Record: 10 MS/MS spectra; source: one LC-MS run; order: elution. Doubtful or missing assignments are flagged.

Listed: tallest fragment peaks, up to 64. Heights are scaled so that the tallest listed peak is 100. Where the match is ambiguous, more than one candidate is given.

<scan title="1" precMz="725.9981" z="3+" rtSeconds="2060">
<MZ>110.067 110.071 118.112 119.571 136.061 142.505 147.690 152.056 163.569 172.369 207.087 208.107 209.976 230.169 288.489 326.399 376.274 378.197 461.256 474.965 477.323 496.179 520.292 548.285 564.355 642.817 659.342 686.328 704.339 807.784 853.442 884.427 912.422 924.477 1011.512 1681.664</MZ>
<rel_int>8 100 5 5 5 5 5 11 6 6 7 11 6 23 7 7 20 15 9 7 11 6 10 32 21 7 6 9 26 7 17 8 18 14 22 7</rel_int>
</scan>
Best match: (tmt)-GSSSSS(ph)PEHSASSDSTK(tmt) (0.75); or (tmt)-GSSSS(ph)SPEHSASSDSTK(tmt) (0.20)
Same sequence; the site is what is uncertain.
Fragment matches, assuming the first: y1 376.274, y2 477.323, y3 564.355, y6 853.442, y7 924.477, y8 1011.512, b3 461.256, b4 548.285, b6-H3PO4 704.339, b15-H2O 1681.664, a4 520.292, imm H 110.071, whole tag 230.169

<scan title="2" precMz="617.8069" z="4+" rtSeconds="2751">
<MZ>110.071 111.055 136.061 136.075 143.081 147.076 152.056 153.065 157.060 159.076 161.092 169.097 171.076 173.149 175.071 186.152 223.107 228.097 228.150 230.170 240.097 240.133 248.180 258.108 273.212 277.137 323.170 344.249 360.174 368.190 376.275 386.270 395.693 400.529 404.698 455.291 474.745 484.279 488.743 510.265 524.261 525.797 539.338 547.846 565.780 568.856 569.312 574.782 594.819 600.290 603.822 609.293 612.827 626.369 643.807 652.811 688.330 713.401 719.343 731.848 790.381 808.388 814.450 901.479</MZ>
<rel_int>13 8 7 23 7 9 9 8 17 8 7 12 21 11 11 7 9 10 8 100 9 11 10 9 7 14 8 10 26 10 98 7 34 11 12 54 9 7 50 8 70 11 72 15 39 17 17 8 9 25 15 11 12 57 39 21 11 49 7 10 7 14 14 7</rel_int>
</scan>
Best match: (tmt)-RS(ph)PSAPAATSSASSSTSSYK(tmt) (0.99)
Precursor mass error: -0.5 ppm; Bond coverage: 12 of 19; Order taken from the database: P3-A5, P6-A7, S10-S14
Fragment matches: y1 376.275, y2 539.338, y3 626.369, y4 713.401, y5 814.450, y6 901.479, b1 386.270, b2(2+) 277.137, b5 808.388, b5(2+) 404.698, b7(2+) 488.743, b8(2+) 524.261, b9(2+) 574.782, b2-H3PO4 455.291, b2-H3PO4(2+) 228.150, b4-H2O 719.343, b4-H2O(2+) 360.174, b5-H2O 790.381, b5-H2O(2+) 395.693, b9-H3PO4(2+) 525.797, b9-H2O(2+) 565.780, b10-H3PO4(2+) 569.312, b10-H2O(2+) 609.293, b11-H3PO4(2+) 612.827, b11-H2O(2+) 652.811, b12-H2O(2+) 688.330, b13-H2O(2+) 731.848, internal AA 143.081, internal SS-CO 147.076, internal SS-H2O 157.060, internal SA 159.076, internal AP 169.097, internal SS 175.071, internal APA 240.133, imm Y 136.075, whole tag 230.170

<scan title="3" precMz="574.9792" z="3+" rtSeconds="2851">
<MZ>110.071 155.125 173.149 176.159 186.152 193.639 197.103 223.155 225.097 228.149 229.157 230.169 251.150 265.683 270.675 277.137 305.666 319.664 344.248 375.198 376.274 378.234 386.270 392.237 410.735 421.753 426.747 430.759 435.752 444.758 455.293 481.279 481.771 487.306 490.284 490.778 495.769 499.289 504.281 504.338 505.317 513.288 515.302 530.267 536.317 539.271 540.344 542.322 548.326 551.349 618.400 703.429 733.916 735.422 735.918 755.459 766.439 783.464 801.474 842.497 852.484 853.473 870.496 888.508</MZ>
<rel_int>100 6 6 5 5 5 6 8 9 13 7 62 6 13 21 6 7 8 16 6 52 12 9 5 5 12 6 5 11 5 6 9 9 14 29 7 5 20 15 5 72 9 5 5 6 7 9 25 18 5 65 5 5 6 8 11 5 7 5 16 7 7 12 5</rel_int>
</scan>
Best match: (tmt)-RS(ph)LTNSHLEK(tmt) (0.98)
Precursor mass error: -4.3 ppm; Bond coverage: 7 of 9; Order taken from the database: L3-N5
Fragment matches: y1 376.274, y2 505.317, y3 618.400, y4 755.459, y4(2+) 378.234, y5 842.497, y5(2+) 421.753, b1 386.270, b1(2+) 193.639, b2(2+) 277.137, y2-H2O 487.306, b2-H3PO4 455.293, b2-H3PO4(2+) 228.149, b4-H2O(2+) 375.198, b5-H3PO4 783.464, b5-H3PO4(2+) 392.237, b6-H3PO4 870.496, b6-H3PO4(2+) 435.752, b7-H3PO4(2+) 504.281, prec-H3PO4(3+) 542.322, internal SH-CO 197.103, internal HL-CO 223.155, internal SH 225.097, internal HL 251.150, imm H 110.071, whole tag 230.169

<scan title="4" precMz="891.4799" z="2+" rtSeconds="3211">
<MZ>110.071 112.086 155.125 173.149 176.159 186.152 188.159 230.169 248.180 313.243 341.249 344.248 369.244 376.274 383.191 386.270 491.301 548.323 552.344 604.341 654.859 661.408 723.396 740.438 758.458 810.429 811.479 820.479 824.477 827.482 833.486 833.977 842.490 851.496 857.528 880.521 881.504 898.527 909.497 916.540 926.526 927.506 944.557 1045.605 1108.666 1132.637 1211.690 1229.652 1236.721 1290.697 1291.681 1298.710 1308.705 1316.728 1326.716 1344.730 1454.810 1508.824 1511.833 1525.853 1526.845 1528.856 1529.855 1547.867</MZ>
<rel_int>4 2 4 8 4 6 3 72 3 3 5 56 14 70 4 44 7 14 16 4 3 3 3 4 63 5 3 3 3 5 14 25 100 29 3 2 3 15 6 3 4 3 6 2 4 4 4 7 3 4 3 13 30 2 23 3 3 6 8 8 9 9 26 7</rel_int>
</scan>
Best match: (tmt)-RPS(ph)STSVPLGDK(tmt) (0.95)
Precursor mass error: -2.1 ppm; Bond coverage: 10 of 11; Order taken from the database: P2-S3
Fragment matches: y1 376.274, y2 491.301, y3 548.323, y4 661.408, y5 758.458, y6 857.528, y7 944.557, y8 1045.605, y9 1132.637, b1 386.270, y11-H3PO4 1298.710, b3-H3PO4 552.344, b7-H3PO4 926.526, b11-H3PO4 1308.705, b11-H3PO4(2+) 654.859, prec-H3PO4(2+) 842.490, internal PLGD 383.191, imm R-NH3 112.086, whole tag 230.169

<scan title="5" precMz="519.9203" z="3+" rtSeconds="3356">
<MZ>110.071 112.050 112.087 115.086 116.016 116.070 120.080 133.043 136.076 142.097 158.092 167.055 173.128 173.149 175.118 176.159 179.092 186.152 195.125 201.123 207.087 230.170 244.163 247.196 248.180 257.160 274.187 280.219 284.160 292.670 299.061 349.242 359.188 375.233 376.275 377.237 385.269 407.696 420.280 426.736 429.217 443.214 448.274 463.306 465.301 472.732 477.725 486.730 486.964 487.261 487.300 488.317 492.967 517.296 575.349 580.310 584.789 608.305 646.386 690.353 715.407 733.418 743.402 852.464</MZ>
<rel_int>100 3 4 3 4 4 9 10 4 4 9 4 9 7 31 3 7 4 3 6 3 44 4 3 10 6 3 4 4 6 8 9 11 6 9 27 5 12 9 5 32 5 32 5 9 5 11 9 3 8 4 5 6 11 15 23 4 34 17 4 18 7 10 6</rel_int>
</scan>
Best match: (tmt)-FAC(cam)HS(ph)ASLTVR (0.99)
Precursor mass error: +1.1 ppm; Bond coverage: 9 of 10; Order taken from the database: H4-S5
Fragment matches: y1 175.118, y2 274.187, y3 375.233, y4 488.317, y5 575.349, y6 646.386, b1 377.237, b2 448.274, b3 608.305, y1-NH3 158.092, y2-NH3 257.160, y7-H3PO4 715.407, y8-H3PO4 852.464, y8-H3PO4(2+) 426.736, b5-H3PO4(2+) 407.696, b6-H3PO4(2+) 443.214, b7-H3PO4(2+) 486.730, a1 349.242, a2 420.280, a3 580.310, prec-H3PO4(3+) 487.261, internal SL-CO 173.128, internal SL 201.123, imm H 110.071, imm R-NH3 112.087, imm F 120.080, imm C(cam) 133.043, whole tag 230.170

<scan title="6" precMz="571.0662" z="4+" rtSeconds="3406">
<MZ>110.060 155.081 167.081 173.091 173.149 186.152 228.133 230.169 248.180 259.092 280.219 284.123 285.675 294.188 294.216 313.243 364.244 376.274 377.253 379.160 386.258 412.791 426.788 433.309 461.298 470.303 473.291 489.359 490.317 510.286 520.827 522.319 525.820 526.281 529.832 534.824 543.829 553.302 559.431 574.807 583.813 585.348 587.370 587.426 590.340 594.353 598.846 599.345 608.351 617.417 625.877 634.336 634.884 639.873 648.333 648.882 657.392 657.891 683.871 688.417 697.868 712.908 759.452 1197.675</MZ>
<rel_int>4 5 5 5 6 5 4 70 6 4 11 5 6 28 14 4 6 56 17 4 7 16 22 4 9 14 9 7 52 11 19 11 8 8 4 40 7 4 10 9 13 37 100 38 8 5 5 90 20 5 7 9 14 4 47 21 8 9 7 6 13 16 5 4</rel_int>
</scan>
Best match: (tmt)-K(tmt)PS(ph)VSEEVQATPNK(tmt) (0.95)
Precursor mass error: +1.0 ppm; Bond coverage: 9 of 13; Order taken from the database: P2-E6
Fragment matches: y1 376.274, y2 490.317, y3 587.370, y3(2+) 294.188, y4 688.417, y5 759.452, b1 587.426, b1(2+) 294.216, b6(2+) 583.813, b7(2+) 648.333, b8(2+) 697.868, y2-NH3 473.291, y3-NH3(2+) 285.675, b3-H3PO4(2+) 377.253, b4-H3PO4(2+) 426.788, b5-H3PO4(2+) 470.303, b5-H2O(2+) 510.286, b6-H3PO4(2+) 534.824, b6-H2O(2+) 574.807, b7-H3PO4 1197.675, b7-H3PO4(2+) 599.345, b8-H3PO4(2+) 648.882, b9-H3PO4(2+) 712.908, a1 559.431, internal AT-H2O 155.081, internal AT 173.091, internal VQ 228.133, internal EE 259.092, whole tag 230.169

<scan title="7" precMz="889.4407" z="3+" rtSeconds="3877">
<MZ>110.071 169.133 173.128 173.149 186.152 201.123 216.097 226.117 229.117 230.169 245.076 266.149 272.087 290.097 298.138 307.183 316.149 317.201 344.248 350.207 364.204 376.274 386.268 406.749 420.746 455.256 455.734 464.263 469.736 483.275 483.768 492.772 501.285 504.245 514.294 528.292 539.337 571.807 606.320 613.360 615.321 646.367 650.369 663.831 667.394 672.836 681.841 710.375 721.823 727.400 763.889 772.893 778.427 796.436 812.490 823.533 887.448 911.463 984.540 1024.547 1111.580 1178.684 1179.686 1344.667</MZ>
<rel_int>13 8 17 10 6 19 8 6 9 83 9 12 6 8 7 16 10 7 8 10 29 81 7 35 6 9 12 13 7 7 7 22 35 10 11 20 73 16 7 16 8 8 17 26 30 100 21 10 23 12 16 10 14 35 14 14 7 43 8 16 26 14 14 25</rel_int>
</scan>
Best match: (tmt)-RTGS(ph)NISGASSDISLDEQYK(tmt) (0.80); or (tmt)-RT(ph)GSNISGASSDISLDEQYK(tmt) (0.20)
Same sequence; the site is what is uncertain.
Fragment matches, assuming the first: y1 376.274, y2 539.337, y3 667.394, y4 796.436, y5 911.463, y6 1024.547, y7 1111.580, b1 386.268, b6(2+) 469.736, b12(2+) 721.823, y3-NH3 650.369, y4-H2O 778.427, b4-H3PO4 613.360, b4-H3PO4(2+) 307.183, b5-H3PO4 727.400, b5-H3PO4(2+) 364.204, b6-H3PO4(2+) 420.746, b7-H3PO4(2+) 464.263, b7-H2O(2+) 504.245, b8-H3PO4 984.540, b8-H3PO4(2+) 492.772, b9-H3PO4(2+) 528.292, b10-H3PO4(2+) 571.807, b11-H3PO4(2+) 615.321, b12-H3PO4 1344.667, b12-H3PO4(2+) 672.836, b14-H3PO4(2+) 772.893, internal IS-CO 173.128, internal IS 201.123, internal SGA 216.097, internal DI 229.117, internal DE 245.076, internal SSD-H2O 272.087, internal SSD 290.097, internal SDI-H2O 298.138, internal SDI 316.149, whole tag 230.169

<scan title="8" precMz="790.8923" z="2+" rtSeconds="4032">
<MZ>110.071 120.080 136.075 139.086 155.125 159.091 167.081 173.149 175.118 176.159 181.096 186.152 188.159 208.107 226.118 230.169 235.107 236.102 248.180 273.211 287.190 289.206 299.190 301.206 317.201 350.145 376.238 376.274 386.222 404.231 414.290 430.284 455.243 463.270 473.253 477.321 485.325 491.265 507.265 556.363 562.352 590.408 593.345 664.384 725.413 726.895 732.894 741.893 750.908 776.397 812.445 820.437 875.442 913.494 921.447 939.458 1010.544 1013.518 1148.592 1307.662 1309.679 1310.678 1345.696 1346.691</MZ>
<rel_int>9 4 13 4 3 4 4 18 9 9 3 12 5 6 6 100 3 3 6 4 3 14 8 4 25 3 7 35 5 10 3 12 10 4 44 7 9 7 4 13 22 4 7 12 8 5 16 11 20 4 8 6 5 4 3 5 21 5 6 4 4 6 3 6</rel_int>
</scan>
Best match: (tmt)-SSS(ph)PTSYWK(tmt) (0.98)
Precursor mass error: +0.7 ppm; Bond coverage: 8 of 8; Order taken from the database: none
Fragment matches: y1 376.274, y2 562.352, y3 725.413, y4 812.445, y5 913.494, y6 1010.544, b1 317.201, b2 404.231, b2-H2O 386.222, b3-H3PO4 473.253, b7-H3PO4 921.447, a1 289.206, a2 376.238, prec-H3PO4(2+) 741.893, imm Y 136.075, imm W 159.091, whole tag 230.169

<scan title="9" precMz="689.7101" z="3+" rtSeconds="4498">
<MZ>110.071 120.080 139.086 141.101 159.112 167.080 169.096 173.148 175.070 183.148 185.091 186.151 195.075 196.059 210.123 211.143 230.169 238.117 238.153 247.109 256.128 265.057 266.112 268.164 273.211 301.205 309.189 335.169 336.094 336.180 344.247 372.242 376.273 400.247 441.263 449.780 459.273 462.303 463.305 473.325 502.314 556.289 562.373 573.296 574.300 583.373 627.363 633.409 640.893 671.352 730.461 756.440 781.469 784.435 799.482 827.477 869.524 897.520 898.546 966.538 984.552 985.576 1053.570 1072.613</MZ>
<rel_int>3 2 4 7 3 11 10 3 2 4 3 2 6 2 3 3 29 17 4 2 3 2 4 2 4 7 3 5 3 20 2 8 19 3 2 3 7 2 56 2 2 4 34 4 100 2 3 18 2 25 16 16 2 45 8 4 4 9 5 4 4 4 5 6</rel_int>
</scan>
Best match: (tmt)-AASDPLLSSVS(ph)PAVSK(tmt) (0.99)
Precursor mass error: +0.9 ppm; Bond coverage: 13 of 15; Order taken from the database: S9-S11
Fragment matches: y1 376.273, y2 463.305, y3 562.373, y4 633.409, y5 730.461, b1 301.205, b2 372.242, b3 459.273, b4 574.300, b5 671.352, b6 784.435, b7 897.520, b8 984.552, y6-H3PO4 799.482, y6-H3PO4(2+) 400.247, y7-H3PO4 898.546, y7-H3PO4(2+) 449.780, y8-H3PO4 985.576, y9-H3PO4 1072.613, b3-H2O 441.263, b4-H2O 556.289, b8-H2O 966.538, b9-H2O 1053.570, a1 273.211, a2 344.247, a6 756.440, a7 869.524, internal PA-CO 141.101, internal PA 169.096, internal SS 175.070, internal PL-CO 183.148, internal PL 211.143, internal S(ph)P 265.057, internal PAV 268.164, internal S(ph)PA 336.094, whole tag 230.169

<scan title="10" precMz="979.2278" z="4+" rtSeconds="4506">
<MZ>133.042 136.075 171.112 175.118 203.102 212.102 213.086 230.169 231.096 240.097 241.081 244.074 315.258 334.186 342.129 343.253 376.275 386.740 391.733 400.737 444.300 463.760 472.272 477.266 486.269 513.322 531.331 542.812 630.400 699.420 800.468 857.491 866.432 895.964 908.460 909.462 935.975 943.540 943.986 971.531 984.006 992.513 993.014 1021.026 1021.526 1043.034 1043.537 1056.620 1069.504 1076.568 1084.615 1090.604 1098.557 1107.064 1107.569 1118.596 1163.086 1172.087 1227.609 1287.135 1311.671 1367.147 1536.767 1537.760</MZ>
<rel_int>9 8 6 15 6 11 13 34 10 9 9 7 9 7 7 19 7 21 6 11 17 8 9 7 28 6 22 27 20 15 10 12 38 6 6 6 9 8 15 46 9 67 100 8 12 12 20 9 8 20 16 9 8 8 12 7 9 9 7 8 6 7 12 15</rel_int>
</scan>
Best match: (tmt)-ITSVS(ph)TGNLC(cam)TEEQTPPPRPEAYPIPTQTYTR (0.75); or (tmt)-ITSVST(ph)GNLC(cam)TEEQTPPPRPEAYPIPTQTYTR (0.25)
Same sequence; the site is what is uncertain.
Fragment matches, assuming the first: y1 175.118, y7 866.432, y9 1076.568, y13 1536.767, y16(2+) 943.986, y17(2+) 992.513, y18(2+) 1043.034, y19(2+) 1107.064, b1 343.253, b2 444.300, b3 531.331, b4 630.400, b8 1069.504, y17-NH3(2+) 984.006, y19-NH3(2+) 1098.557, b3-H2O 513.322, b5-H3PO4 699.420, b6-H3PO4 800.468, b7-H3PO4 857.491, b8-H3PO4 971.531, b9-H3PO4 1084.615, a1 315.258, internal TE-CO 203.102, internal TE-H2O 213.086, internal TE 231.096, imm C(cam) 133.042, imm Y 136.075, whole tag 230.169, y17(2+) iso1 993.014, y18(2+) iso1 1043.537, y19(2+) iso1 1107.569, y13 iso1 1537.760

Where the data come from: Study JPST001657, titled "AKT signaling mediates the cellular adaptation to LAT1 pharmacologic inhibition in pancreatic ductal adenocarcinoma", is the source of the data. The sample under study is from Homo sapiens. Digestion protease: trypsin. Note that the instrument was Q Exactive.